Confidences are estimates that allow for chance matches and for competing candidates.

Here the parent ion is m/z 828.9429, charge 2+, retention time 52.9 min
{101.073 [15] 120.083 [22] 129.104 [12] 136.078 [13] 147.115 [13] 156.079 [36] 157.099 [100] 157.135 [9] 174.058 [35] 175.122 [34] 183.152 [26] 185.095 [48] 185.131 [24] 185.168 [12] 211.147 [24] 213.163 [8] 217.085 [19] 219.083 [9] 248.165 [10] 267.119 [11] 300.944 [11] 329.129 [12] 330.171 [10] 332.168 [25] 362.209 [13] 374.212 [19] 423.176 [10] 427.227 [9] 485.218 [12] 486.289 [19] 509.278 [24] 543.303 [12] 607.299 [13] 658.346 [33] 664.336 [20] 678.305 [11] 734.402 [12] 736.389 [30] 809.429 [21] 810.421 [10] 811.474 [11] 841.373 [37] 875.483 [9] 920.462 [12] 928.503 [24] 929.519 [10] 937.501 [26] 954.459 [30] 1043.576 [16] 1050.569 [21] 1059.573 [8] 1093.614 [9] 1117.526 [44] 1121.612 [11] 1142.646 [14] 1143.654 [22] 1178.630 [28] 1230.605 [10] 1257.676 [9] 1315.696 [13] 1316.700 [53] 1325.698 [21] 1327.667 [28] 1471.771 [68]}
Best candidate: IAM(ox)FGALQSNVFNTK
Reliability: probable
PTMs: oxidation on M3
Elemental formula: C74H117N19O22S
Error: +22.4 ppm
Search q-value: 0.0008
Observed mass: 1655.871 Da
Ion assignments:
- y1 +K, 147.115
- y2 +T, 248.165
- y3 +N, 362.209
- y4 +F, 509.278
- y7 +SNV, 809.429
- y9 +LQ, 1050.569
- y10 +A, 1121.612
- y11 +G, 1178.630
- y12 +F, 1325.698
- b2 +IA, 185.131
- b3 +M(ox), 332.168
- b6 +FGA, 607.299
- y1-H2O, 129.104
- y8-NH3, 920.462
- b6-CH4SO, 543.303
- a2, 157.135
- Q immonium, 101.073
- F immonium, 120.083

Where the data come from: Conditions of this sample: material: bacterial cells; medium: meat simulation medium; time: exponential growth phase. enzyme=trypsin. How were the spectra acquired? On Q Exactive HF-X, using HCD.